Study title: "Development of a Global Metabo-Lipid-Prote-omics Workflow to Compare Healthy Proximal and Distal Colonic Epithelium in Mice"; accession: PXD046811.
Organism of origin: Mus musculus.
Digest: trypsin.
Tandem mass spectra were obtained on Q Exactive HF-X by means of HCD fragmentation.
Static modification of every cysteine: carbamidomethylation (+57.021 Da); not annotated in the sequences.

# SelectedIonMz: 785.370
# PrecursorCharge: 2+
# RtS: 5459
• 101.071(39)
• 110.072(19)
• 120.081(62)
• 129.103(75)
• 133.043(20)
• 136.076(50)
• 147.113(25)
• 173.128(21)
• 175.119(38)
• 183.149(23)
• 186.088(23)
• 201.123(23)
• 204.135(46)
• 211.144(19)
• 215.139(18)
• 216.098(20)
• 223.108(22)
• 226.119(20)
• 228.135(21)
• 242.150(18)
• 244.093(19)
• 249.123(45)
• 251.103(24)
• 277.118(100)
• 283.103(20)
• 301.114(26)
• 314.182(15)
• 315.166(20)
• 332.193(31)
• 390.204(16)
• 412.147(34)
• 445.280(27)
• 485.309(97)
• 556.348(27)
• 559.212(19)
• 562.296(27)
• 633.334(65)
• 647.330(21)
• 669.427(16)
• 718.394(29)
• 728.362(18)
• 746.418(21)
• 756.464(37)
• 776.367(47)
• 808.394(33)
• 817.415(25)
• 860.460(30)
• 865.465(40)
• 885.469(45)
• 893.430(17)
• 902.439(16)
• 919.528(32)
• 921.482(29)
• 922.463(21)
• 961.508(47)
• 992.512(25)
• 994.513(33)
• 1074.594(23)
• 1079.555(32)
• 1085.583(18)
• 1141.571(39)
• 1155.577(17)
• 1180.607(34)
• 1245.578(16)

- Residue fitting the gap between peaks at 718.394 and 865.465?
  Observed difference: 147.071. Matching residue: phenylalanine (F). Residue mass: 147.068.

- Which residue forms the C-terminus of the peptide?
  Lysine, i.e. K.

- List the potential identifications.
  QDGQFEFCLLQGK
Estimated confidence: confident

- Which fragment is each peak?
  129.103 (y1-H2O+) | 120.081 (F immonium) | 776.367 (prec-H2O++) | 204.135 (y2+) | 865.465 (y7+) | 101.071 (a1+) | 1141.571 (y9+) | 412.147 (b4-NH3+) | 994.513 (y8+) | 332.193 (y3+) | 718.394 (y6+) | 445.280 (y4+) | 301.114 (b3+) | 147.113 (y1+) | 216.098 (a2+) | 315.166 (y3-NH3+) | 283.103 (b3-H2O+) | 133.043 (C(cam) immonium) | 244.093 (b2+) | 559.212 (b5-NH3+) | 314.182 (y3-H2O+)

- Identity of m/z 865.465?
  Ion y7+ is the peak at m/z 865.465: the last 7 residues (FCLLQGK), charge 1+.

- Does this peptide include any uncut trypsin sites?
  Zero.